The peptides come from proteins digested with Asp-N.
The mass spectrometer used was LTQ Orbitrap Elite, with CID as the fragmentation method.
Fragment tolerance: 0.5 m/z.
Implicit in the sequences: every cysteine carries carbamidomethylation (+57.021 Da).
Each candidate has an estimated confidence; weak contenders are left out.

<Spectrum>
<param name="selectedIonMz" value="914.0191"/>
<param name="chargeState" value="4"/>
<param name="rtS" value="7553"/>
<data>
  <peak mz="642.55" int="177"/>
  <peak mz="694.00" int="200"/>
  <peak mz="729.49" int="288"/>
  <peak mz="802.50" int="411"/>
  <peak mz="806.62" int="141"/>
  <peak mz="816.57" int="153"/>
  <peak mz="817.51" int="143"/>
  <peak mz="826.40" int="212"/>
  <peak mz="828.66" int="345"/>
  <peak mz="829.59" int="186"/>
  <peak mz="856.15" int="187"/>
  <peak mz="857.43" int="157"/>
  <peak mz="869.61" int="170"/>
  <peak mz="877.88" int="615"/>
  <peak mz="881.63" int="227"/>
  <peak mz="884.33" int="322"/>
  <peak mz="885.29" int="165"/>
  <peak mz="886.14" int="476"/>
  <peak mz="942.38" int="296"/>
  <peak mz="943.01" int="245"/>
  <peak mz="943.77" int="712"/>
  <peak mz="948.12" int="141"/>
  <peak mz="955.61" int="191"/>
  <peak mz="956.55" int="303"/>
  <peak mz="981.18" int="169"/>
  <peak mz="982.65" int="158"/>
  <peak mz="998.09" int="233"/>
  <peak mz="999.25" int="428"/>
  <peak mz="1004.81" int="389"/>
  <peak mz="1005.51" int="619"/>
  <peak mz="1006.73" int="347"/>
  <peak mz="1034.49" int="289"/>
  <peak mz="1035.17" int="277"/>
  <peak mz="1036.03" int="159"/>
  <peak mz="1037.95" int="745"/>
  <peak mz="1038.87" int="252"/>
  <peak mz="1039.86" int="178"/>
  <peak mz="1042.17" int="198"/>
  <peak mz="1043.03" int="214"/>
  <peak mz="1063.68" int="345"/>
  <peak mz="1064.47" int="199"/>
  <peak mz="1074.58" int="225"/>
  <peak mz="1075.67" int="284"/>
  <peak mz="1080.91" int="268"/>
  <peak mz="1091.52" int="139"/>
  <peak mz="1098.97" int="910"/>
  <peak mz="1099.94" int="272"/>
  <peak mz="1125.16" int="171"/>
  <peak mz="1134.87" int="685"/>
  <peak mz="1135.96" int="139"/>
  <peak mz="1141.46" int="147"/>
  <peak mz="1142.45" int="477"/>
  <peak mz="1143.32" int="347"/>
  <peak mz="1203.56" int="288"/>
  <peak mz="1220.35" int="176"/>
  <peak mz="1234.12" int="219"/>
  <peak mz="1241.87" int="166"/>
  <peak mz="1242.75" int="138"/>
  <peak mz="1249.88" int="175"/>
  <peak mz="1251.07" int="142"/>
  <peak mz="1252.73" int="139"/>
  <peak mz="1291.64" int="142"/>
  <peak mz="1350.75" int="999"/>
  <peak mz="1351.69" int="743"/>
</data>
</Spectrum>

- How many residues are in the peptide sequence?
  Residue count: 34.

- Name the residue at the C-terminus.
  Threonine (T)

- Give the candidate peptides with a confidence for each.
  1) DLDAQVALKPVVHAALEILALEELTGRKEPTVIT 99%

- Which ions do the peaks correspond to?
  b13(2+) (694.00), b14(2+) (729.49), y22(3+) (802.50), b8 (826.40), b17(2+) (886.14), y17(2+) or b18(2+) (942.38), y8 (943.77), b27(3+) (956.55), y27(3+) (981.18), b19(2+) or b28(3+) (999.25), y28(3+) (1004.81), b20(2+) or b10-NH3 (1034.49), y29(3+) (1037.95), b21(2+) (1091.52), y20(2+) (1098.97), y32(3+) (1142.45), b23(2+) (1220.35), b12 (1249.88), b12 13C (1251.07), y25(2+) (1350.75)